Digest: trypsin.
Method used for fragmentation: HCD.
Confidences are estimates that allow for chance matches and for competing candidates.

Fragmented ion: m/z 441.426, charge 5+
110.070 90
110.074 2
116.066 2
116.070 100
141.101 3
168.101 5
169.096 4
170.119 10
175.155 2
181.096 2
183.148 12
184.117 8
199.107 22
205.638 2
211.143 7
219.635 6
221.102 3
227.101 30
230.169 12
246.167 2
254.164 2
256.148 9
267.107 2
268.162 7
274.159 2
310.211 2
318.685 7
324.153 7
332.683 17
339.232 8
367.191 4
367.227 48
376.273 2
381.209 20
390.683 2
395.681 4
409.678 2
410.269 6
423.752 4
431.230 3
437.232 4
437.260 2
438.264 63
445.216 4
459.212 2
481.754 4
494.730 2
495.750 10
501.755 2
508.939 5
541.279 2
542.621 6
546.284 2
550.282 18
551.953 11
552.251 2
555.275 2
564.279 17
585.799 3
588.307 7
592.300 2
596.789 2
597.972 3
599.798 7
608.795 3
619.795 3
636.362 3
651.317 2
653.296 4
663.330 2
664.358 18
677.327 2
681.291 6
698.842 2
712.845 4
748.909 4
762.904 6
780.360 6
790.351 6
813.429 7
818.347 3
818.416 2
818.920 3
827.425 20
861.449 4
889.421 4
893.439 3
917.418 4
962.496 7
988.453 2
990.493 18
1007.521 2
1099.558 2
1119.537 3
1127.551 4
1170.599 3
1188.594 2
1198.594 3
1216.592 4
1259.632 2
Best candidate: (+229.16)-HAPEPIVHREEEHAPEP
Estimated probability: 0.50
Also possible: (+229.16)-HAPEPLVHREEEHAPEP (0.50)
These differ only by I and L, which have the same mass.
Measured neutral mass: 2202.094 Da
Explained peaks (top candidate): 116.070 [y1]; 367.227 [b1]; 184.117 [b1++]; 438.264 [b2]; 219.635 [b2++]; 268.162 [b3++]; 664.358 [b4]; 332.683 [b4++]; 381.209 [b5++]; 762.904 [b11++]; 508.939 [b11+++]; 827.425 [b12++]; 551.953 [b12+++]; 227.101 [y2-H2O]; 324.153 [y3-H2O]; 712.845 [y12-H2O++]; 818.416 [b12-H2O++]; 818.920 [b12-NH3++]; 339.232 [a1]; 410.269 [a2]; 636.362 [a4]; 141.101 [int. AP-CO]; 169.096 [int. AP]; 183.148 [int. PI-CO]; 211.143 [int. PI]; 267.107 [int. EH]; 310.211 [int. PIV]; 552.251 [int. HREE]; 110.070 [immonium H]; 230.169 [whole tag]